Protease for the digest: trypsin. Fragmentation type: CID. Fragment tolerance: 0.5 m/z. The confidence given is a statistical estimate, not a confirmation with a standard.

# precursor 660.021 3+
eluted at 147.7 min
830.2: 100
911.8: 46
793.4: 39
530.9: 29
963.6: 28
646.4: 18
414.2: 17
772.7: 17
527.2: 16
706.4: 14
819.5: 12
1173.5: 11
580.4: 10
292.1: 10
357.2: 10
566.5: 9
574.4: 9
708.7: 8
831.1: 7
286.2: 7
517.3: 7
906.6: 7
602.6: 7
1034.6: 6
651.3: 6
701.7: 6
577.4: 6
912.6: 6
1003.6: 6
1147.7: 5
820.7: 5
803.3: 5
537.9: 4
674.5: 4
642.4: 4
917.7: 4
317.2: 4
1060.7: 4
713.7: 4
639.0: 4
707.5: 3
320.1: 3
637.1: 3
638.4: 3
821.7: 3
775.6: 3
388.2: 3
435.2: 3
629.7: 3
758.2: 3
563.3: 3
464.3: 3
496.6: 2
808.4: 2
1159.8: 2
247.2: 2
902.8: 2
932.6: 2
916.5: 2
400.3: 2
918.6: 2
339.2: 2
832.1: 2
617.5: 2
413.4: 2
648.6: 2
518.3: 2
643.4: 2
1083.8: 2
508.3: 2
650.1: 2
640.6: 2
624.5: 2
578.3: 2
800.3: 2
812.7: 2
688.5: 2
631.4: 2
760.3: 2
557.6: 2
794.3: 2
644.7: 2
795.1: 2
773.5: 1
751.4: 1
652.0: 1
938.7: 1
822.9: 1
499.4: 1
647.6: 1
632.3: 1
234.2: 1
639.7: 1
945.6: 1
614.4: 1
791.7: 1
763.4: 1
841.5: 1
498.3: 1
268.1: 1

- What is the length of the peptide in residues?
  16 residues long.

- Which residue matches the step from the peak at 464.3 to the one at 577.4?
  Gap: 113.1 | Match: leucine or isoleucine (L/I) | Residue mass: 113.1

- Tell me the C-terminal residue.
  The residue is lysine (K).

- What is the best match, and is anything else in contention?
  * (+57.02)-VYDQVLERVIEITESK (0.85)

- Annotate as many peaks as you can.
  292.1: a2; 320.1: b2; 435.2: b3; 464.3: y4; 530.9: b8++; 537.9: y9++; 563.3: b4; 577.4: y5; 578.3: y5 M+1; 580.4: b9++; 706.4: y6; 707.5: y6 M+1; 708.7: y12++; 772.7: y13++; 775.6: b6; 808.4: b13++; 819.5: y7; 830.2: y14++; 911.8: y15++; 916.5: b15++; 1060.7: b8; 1159.8: b9

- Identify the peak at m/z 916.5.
  Ion: b15++. m/z: 916.5. Corresponds to the first 15 residues (VYDQVLERVIEITES), charge 2+.

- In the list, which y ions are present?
  y4, y5, y6, y7, y9, y12, y13, y14 and y15.

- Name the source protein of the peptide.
  1-pyrroline-5-carboxylate dehydrogenase 2 (putC, P94391), residues 332 to 347.